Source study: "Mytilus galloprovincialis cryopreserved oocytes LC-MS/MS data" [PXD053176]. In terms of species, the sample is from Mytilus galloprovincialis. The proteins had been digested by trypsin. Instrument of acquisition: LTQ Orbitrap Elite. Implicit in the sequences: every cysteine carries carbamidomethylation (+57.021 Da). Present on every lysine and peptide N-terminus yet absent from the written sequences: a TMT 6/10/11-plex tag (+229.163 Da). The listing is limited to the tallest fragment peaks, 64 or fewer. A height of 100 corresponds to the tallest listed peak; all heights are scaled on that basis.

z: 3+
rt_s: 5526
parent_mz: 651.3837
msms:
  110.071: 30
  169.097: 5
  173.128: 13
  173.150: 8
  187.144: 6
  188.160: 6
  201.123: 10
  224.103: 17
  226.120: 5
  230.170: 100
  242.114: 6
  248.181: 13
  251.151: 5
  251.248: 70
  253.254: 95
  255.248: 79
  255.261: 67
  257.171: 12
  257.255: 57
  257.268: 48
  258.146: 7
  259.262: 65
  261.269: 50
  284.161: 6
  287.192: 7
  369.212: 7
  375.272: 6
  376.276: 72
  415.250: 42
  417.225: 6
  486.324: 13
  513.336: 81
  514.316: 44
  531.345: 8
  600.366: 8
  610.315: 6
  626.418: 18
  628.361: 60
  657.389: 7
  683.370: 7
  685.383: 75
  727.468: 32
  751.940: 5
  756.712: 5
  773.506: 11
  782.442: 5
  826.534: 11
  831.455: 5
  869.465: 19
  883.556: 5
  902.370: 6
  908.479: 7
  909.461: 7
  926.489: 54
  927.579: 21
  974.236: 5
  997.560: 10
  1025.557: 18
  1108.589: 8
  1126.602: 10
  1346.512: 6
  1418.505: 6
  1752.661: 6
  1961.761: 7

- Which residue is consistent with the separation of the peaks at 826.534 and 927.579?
  Peak-to-peak difference 101.045; matches threonine (T), residue mass 101.048.

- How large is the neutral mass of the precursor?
  1951.129 Da, which is the difference m/z − 1.00728 multiplied by 3.

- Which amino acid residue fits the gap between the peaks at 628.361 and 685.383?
  The distance between the peaks is 57.022, which fits the residue mass of glycine (G), 57.021.

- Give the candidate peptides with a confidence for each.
  GQVNGPSGVTVTLHK
ID confidence: very strong

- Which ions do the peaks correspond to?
  110.07 is H immonium | 173.13 is internal-VT-CO | 201.12 is internal-VT | 224.10 is internal-GPS-H2O | 230.17 is cleaved tag | 242.11 is internal-GPS | 251.15 is internal-LH | 257.17 is y2++ | 258.15 is internal-GVT | 287.19 is b1 | 376.28 is y1 | 415.25 is b2 | 486.32 is a3 | 513.34 is y2 | 514.32 is b3 | 600.37 is a4 | 626.42 is y3 | 628.36 is b4 | 657.39 is a5 | 685.38 is b5 | 727.47 is y4 | 782.44 is b6 | 826.53 is y5 | 869.47 is b7 | 908.48 is b8-H2O | 909.46 is b8-NH3 | 926.49 is b8 | 927.58 is y6 | 997.56 is a9 | 1025.56 is b9 | 1108.59 is b10-H2O | 1126.60 is b10

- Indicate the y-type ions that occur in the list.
  y1, y2, y3, y4, y5 and y6.

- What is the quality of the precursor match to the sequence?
  Using the theoretical m/z of 651.3825, one obtains an error of +1.9 ppm.